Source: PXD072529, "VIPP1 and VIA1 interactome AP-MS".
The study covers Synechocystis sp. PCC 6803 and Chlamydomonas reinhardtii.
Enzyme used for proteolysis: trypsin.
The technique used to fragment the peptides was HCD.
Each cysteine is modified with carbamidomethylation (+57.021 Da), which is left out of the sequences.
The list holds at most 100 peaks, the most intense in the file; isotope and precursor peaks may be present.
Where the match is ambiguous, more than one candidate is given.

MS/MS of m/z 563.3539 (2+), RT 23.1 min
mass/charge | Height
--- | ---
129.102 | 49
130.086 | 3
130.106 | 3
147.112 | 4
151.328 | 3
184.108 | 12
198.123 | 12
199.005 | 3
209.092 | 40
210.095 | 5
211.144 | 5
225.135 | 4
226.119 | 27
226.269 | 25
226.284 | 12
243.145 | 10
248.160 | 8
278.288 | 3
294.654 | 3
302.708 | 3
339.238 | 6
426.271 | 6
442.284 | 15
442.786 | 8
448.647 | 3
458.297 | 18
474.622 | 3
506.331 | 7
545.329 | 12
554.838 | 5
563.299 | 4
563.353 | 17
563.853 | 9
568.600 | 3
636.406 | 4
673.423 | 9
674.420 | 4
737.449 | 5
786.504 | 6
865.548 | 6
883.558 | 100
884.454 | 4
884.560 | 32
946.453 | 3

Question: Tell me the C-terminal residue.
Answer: It is lysine (K).

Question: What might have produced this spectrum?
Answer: NKPLKSPLTK - 0.99

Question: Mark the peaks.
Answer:
| m/z | ion |
|---|---|
| 147.112 | y1 |
| 248.160 | y2 |
| 458.297 | y4 |
| 545.329 | y5 |
| 673.423 | y6 |
| 786.504 | y7 |
| 883.558 | y8 |
| 442.284 | y8++ |
| 506.331 | y9++ |
| 243.145 | b2 |
| 129.102 | y1-H2O |
| 130.086 | y1-NH3 |
| 865.548 | y8-H2O |
| 225.135 | b2-H2O |
| 226.119 | b2-NH3 |
| 554.838 | precursor-NH3++ |
| 563.353 | precursor++ |
| 211.144 | internal PL |
| 339.238 | internal KPL |
| 426.271 | internal PLKS |
| 636.406 | internal PLKSPL |
| 130.106 | y1-H2O isotope |
| 442.786 | y8++ isotope |
| 563.853 | precursor++ isotope |
| 674.420 | y6 isotope |
| 884.560 | y8 isotope |

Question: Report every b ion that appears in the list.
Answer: b2.

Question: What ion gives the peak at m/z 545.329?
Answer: m/z 545.329 corresponds to y5, i.e. the last 5 residues (SPLTK), charge 1+.

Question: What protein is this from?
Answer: isoleucine--tRNA ligase (CHLRE_16g651750v5, A8J9F3, Chlamydomonas reinhardtii), residues 860 to 869.